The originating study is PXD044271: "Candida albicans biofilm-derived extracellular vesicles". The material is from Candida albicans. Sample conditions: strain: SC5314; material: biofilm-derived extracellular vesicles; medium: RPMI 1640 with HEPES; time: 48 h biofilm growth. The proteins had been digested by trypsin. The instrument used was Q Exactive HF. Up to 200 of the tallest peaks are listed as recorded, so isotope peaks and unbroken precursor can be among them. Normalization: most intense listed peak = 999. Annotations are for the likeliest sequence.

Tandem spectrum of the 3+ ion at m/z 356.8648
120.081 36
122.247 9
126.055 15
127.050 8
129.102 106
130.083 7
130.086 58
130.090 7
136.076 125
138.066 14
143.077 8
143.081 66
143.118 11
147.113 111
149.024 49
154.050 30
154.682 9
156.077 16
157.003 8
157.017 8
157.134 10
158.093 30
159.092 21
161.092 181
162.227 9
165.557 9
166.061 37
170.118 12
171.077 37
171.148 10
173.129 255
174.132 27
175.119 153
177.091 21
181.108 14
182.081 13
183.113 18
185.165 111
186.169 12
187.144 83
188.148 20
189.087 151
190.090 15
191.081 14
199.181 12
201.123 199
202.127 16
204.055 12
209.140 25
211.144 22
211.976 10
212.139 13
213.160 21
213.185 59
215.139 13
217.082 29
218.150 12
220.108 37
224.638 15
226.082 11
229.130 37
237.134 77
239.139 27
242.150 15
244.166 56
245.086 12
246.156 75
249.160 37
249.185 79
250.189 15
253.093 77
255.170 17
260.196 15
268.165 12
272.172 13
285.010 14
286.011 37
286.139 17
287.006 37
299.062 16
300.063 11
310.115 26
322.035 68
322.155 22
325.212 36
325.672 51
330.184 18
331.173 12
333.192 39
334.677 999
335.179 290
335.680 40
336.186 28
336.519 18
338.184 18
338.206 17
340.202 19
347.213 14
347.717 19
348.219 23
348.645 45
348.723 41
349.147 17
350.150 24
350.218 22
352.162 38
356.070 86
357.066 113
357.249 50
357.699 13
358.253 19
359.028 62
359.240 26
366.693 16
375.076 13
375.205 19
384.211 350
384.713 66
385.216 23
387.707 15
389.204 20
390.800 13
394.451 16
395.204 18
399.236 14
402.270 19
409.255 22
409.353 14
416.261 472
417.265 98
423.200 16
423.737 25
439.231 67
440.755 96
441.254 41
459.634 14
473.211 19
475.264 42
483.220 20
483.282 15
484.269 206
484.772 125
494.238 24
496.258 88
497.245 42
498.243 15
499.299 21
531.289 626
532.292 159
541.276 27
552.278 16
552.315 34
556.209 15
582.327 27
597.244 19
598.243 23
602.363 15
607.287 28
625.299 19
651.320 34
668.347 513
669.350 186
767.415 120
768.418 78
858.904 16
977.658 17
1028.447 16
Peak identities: 175.119: y(1) +R, 246.156: y(2) +A, 359.240: y(3) +L, 416.261: y(4) +G, 531.289: y(5) +D, 668.347: y(6) +H, 334.677: y(6)^2, 767.415: y(7) +V, 384.211: y(7)^2, 440.755: y(8)^2 +L, 484.269: y(9)^2 +S, 189.087: b(2) +TS, 158.093: y(1)-NH3, 229.130: y(2)-NH3, 399.236: y(4)-NH3, 651.320: y(6)-NH3, 325.672: y(6)-H2O^2, 375.205: y(7)-H2O^2, 475.264: y(9)-H2O^2, 171.077: b(2)-H2O, 161.092: a(2), 173.129: internal SL-CO, 183.113: internal SL-H2O, 185.165: internal LV-CO, 201.123: internal SL, 209.140: internal VH-CO, 213.160: internal LV, 237.134: internal VH, 242.150: internal GLA, 253.093: internal HD, 286.139: internal DGL, 310.115: internal HDG, 350.218: internal LVH, 352.162: internal VHD, 423.200: internal HDGL, 174.132: internal SL-CO M+1, 186.169: internal LV-CO M+1, 190.090: b(2) M+1, 202.127: internal SL M+1, 335.179: y(6)^2 M+1, 335.680: y(6)^2 M+2, 384.713: y(7)^2 M+1, 385.216: y(7)^2 M+2, 417.265: y(4) M+1, 441.254: y(8)^2 M+1, 484.772: y(9)^2 M+1, 532.292: y(5) M+1, 669.350: y(6) M+1, 768.418: y(7) M+1
Putative peptide: TSLVHDGLAR [99%]
Modified residues: none | Monoisotopic mass: 1067.5724 Da | Precursor mass error: +0.2 ppm | Share of listed intensity explained: 66% | Bonds covered: 9 of 9 | Source protein: Small ribosomal subunit protein eS12 (RPS12, Q5ADQ6) | Position in protein: 34-43 | Organism: Candida albicans | Precursor neutral mass: 1067.573 Da